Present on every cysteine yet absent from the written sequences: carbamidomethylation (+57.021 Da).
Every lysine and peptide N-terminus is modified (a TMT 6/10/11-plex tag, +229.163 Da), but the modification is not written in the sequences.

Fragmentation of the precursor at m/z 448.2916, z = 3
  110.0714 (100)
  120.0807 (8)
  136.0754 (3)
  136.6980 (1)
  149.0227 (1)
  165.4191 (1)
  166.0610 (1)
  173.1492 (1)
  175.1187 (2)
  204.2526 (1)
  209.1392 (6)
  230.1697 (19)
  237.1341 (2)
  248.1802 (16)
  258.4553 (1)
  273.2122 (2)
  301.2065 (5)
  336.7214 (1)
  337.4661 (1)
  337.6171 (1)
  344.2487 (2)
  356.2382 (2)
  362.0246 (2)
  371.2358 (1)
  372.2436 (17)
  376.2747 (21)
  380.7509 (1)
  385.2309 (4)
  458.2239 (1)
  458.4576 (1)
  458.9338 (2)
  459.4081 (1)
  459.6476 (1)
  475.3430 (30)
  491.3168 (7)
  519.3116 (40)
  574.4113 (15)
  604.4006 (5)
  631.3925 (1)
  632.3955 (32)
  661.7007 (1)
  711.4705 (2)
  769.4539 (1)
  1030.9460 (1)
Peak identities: 376.2747 y1 | 475.3430 y2 | 574.4113 y3 | 711.4705 y4 | 356.2382 y4(2+) | 301.2065 b1 | 372.2436 b2 | 519.3116 b3 | 632.3955 b4 | 769.4539 b5 | 385.2309 b5(2+) | 273.2122 a1 | 344.2487 a2 | 491.3168 a3 | 604.4006 a4 | 209.1392 internal HV-CO | 237.1341 internal HV | 110.0714 imm H | 120.0807 imm F | 230.1697 intact tag
Call: AAFLHVVK
Certainty: almost certain
Lower-ranked matches: none
Modifications: only the fixed ones
Formula: C59[13C]8H109N13[15N]2O13
Calculated mass: 1341.8538 Da
Explained intensity: 87%
Protein match: Calmodulin-regulated spectrin-associated protein 1 (Camsap1, A2AHC3)
Observed mass: 1341.853 Da
Order not shown by the fragments: none

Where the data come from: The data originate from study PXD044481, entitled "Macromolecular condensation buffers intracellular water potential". Sample from Mus musculus. Experimental condition: material: primary lung fibroblasts; tmt channels: control, hypoosmotic, hyperosmotic, low temperature, high temperature (duplicates) mixed in one run. The enzyme used for digestion was trypsin. The spectra come from Q Exactive, and fragmentation was by HCD.